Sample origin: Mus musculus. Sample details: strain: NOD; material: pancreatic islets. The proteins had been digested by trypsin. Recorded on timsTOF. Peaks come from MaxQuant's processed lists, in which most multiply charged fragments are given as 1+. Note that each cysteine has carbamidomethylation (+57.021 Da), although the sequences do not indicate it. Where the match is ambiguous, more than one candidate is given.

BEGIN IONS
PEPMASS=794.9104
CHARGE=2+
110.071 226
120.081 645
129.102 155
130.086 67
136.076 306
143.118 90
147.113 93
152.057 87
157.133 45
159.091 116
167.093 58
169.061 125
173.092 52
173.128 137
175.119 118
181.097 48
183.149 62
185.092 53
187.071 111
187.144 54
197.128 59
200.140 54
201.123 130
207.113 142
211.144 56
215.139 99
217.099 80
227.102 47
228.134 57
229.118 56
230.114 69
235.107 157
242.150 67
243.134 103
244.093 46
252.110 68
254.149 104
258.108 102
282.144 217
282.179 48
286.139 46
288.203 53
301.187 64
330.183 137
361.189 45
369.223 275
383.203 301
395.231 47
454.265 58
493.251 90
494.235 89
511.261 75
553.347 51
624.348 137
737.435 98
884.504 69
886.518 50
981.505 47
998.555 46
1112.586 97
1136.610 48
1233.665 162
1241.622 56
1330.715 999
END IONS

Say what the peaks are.
383.203,y3 +HNI
511.261,y4 +Q
624.348,y5 +L
737.435,y6 +L
369.223,y6 2+
884.504,y7 +F
998.555,y8 +N
1112.586,y9 +N
1241.622,y10 +E
235.107,b2 +FS
228.134,y2-H2O
229.118,y2-NH3
493.251,y4-H2O
494.235,y4-NH3
981.505,y8-NH3
217.099,b2-H2O
330.183,b3-H2O
207.113,a2
110.071,imm. H
120.081,imm. F

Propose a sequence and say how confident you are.
FSLENNFLLQHNI
Certainty: 99%

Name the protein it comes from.
Signal transducer and activator of transcription 1 (Stat1, P42225), residues 71 to 83.